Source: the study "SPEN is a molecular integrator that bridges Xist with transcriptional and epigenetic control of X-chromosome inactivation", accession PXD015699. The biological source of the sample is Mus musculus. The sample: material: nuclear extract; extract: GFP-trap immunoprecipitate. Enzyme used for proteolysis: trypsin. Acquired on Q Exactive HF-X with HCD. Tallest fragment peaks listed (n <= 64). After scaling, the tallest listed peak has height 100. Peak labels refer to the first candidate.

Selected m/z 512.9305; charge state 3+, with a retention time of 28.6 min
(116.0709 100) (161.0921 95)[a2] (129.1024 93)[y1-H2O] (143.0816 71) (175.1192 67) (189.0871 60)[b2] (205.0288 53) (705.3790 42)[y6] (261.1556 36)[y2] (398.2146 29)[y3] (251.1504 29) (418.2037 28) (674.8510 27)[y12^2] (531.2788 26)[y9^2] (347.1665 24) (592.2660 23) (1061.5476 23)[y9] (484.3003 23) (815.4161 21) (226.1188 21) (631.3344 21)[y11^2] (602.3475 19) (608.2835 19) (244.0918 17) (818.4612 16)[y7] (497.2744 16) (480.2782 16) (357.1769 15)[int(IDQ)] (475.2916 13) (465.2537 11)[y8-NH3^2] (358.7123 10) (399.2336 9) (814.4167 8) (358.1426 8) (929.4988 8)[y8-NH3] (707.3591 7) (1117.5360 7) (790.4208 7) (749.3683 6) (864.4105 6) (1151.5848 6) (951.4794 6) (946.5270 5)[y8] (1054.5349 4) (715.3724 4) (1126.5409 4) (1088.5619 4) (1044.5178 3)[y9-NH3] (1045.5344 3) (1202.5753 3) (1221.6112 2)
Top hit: STSSIDQLGHLHNK (confident)
Molecular formula: C64H105N21O23
Monoisotopic mass: 1535.7692 Da
Mass error: +0.3 ppm
Explained intensity: 44%
Bonds covered: 8 of 13
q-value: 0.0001
From protein: Protein Shroom3 (Shroom3, Q9QXN0)
Organism: Mus musculus